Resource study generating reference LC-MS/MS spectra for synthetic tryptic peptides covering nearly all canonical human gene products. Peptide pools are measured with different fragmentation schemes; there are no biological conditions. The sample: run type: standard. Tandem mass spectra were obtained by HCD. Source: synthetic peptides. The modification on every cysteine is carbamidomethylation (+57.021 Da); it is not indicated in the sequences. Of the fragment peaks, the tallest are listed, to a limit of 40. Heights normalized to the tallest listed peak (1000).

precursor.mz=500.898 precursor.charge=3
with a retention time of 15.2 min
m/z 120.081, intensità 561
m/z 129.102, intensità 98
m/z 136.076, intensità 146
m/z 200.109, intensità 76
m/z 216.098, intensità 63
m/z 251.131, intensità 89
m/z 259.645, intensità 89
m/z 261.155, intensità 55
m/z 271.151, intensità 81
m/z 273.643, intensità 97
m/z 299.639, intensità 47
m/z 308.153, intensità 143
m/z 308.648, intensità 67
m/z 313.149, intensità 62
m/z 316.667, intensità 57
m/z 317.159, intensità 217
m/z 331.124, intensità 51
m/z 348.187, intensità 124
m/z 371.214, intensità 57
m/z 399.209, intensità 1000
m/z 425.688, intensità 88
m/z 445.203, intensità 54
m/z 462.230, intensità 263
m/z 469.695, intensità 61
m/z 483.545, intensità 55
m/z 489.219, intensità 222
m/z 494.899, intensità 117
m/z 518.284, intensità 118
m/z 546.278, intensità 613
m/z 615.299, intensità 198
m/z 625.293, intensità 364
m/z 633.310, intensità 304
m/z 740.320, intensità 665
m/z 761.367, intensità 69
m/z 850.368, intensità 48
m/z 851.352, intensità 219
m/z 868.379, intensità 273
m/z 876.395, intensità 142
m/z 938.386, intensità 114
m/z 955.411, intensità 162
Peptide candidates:
* RNQFSQDYNSNK: 99%
Monoisotopic mass: 1499.6753 Da
Matched intensity: 92%
Backbone bonds with an ion: 9 of 11
Neutral mass: 1499.672 Da
Marked peaks:
- b3, 399.209
- y6, 740.320
- b4, 546.278
- imm F, 120.081
- y5, 625.293
- b5, 633.310
- y7, 868.379
- y4, 462.230
- y7-17, 851.352
- b5^2, 317.159
- b5-18, 615.299
- y8, 955.411
- imm Y, 136.076
- b5-18^2, 308.153
- b7, 876.395
- y3, 348.187
- a4, 518.284
- precursor-18^3, 494.899
- y8-17, 938.386
- y1-18, 129.102
- b4^2, 273.643
- y7-18^2, 425.688
- b2, 271.151
- b3^2, 200.109
- b6, 761.367
- b5-17^2, 308.648
- int. SQ, 216.098
- y5^2, 313.149
- y8-17^2, 469.695
- a3, 371.214
- y2, 261.155
- y4-17, 445.203
- int. SQD, 331.124
- y7-18, 850.368